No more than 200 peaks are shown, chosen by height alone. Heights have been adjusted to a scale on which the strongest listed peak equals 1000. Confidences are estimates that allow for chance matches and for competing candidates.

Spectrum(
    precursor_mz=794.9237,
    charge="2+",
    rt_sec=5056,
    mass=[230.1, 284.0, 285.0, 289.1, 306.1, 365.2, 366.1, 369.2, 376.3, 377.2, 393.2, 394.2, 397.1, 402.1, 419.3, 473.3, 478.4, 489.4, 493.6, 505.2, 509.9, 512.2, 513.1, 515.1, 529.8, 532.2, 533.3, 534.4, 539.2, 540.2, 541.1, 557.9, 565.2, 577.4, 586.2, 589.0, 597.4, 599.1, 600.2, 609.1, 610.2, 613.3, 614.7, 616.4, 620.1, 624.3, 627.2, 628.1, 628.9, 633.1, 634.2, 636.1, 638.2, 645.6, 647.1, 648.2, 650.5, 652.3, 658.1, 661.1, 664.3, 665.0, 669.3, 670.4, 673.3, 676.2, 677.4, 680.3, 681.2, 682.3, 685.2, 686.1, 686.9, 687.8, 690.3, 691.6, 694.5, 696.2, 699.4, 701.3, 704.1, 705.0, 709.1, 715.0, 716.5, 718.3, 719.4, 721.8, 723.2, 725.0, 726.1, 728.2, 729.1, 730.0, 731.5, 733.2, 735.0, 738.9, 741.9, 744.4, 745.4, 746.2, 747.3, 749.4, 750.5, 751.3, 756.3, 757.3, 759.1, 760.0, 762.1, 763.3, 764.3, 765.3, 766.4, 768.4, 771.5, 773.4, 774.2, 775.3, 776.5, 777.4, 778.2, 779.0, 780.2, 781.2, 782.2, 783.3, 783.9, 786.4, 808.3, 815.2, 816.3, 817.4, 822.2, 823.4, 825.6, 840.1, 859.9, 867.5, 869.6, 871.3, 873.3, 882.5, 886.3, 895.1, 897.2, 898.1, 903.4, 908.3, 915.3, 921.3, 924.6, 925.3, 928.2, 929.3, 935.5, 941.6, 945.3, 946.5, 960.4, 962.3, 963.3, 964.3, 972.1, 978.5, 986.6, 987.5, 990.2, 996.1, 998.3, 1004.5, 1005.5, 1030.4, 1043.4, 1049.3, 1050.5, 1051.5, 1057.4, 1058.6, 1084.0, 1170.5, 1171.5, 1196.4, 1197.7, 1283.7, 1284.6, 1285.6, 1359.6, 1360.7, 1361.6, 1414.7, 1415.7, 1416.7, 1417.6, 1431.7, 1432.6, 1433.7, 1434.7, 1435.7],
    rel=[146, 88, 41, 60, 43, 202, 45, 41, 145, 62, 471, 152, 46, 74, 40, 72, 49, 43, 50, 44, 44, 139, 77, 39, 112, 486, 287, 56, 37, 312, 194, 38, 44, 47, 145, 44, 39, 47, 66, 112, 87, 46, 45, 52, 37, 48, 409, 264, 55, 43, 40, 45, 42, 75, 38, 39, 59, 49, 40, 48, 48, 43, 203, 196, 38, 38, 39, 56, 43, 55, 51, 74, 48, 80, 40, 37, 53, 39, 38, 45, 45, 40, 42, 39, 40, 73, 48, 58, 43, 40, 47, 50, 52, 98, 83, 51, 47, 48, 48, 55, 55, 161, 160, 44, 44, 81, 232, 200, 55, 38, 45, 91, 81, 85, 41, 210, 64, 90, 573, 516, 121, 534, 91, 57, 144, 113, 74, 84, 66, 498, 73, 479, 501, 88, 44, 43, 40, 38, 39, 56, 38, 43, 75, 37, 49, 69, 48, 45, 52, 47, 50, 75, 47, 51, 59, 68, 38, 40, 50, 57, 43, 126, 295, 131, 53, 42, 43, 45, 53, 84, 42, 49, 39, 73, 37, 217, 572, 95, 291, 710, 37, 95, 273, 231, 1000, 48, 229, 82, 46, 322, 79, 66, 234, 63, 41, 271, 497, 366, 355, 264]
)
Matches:
- (tmt)-YFSFPGELLMR - very strong
PTMs: a TMT 6/10/11-plex tag on the N-terminus; Theoretical neutral mass: 1587.8322 Da; Precursor error: +0.4 ppm; Intensity explained: 22%; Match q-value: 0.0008; Residues the ladder does not order: none
Marked peaks:
306.1	y2 +MR
532.2	y4 +LL
718.3	y6 +GE
815.2	y7 +P
962.3	y8 +F
1049.3	y9 +S
1196.4	y10 +F
393.2	b1 +(tmt)-Y
540.2	b2 +F
627.2	b3 +S
774.2	b4 +F
871.3	b5 +P
928.2	b6 +G
1057.4	b7 +E
1170.5	b8 +L
1414.7	b10 +LM
609.1	b3-H2O
756.3	b4-H2O
365.2	a1
512.2	a2
746.2	a4
394.2	b1 isotope

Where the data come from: The sample was sourced from Homo sapiens. Experimental condition: material: cells (streptavidin-enriched proximity-labeled proteins); genotype: doxycycline-inducible AT1R-APEX overexpression; extract: biotin-streptavidin enrichment; method: TMT multiplexed labeling, Orbitrap. Cleavage enzyme: trypsin. Spectra were acquired by CID fragmentation. Fragment masses are of low resolution, good to about 0.5 m/z.